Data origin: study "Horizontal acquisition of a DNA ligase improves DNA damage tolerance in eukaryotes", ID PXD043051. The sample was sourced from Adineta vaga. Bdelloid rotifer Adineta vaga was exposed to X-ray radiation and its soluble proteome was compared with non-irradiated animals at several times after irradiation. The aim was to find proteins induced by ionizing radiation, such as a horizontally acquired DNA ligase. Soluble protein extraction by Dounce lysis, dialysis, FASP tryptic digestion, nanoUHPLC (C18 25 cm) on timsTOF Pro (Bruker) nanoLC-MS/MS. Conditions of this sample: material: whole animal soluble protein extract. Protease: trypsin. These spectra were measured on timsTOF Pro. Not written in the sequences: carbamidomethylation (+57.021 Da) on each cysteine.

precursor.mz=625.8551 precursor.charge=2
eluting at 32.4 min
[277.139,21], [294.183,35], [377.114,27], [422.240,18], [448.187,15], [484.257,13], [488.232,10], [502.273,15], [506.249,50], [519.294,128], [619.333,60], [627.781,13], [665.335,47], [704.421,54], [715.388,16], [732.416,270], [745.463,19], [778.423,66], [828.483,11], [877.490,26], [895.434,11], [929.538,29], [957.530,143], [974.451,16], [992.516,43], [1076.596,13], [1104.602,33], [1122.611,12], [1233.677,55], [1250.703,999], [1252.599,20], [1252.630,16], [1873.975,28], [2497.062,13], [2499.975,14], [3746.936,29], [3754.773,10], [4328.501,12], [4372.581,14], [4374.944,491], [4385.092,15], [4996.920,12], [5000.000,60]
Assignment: HRPDLIPQFK
How sure: confident, 99%
Could also be: none
Modified residues: none
Molecular formula: C58H91N17O14
Theoretical neutral mass: 1249.6931 Da
Precursor error: +2.0 ppm
Matched intensity: 63%
Bond coverage: 6 of 9
Assigned peaks:
m/z 277.139: b2-NH3
m/z 294.183: y2
m/z 422.240: y3
m/z 502.273: y4-NH3
m/z 506.249: b4
m/z 519.294: y4
m/z 619.333: b5
m/z 704.421: a6
m/z 715.388: b6-NH3
m/z 732.416: b6
m/z 745.463: y6
m/z 929.538: a8
m/z 957.530: b8
m/z 1104.602: b9
m/z 1250.703: parent